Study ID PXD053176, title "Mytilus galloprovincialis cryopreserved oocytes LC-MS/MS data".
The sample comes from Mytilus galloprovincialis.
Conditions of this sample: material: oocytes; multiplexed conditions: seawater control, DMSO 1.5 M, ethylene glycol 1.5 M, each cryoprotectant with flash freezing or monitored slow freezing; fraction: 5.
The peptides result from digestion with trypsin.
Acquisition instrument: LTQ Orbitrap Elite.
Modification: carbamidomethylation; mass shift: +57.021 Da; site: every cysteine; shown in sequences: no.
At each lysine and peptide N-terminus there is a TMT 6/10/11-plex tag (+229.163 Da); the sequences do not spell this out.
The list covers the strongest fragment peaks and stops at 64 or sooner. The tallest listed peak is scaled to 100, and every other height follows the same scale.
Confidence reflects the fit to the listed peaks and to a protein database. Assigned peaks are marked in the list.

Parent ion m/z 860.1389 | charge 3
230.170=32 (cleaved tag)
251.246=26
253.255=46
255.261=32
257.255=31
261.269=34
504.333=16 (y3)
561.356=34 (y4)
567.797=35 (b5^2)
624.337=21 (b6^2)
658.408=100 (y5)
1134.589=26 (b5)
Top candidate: KEECEIICMVGLPGAGK (high)
Modifications: only the fixed ones
Formula: C103[13C]12H195N24[15N]3O32S3
Monoisotopic mass: 2577.3937 Da
Share of listed intensity explained: 61%
Bond coverage: 5 of 16
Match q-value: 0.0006
Protein match: Heterogeneous nuclear ribonucleoprotein U-like protein 1 (MGAL_10B089237, A0A8B6GMB0)
Taxon: Mytilus galloprovincialis
Precursor neutral mass: 2577.395 Da
Residues whose order the peaks leave open: K1-E5, I7-L12, A15-K17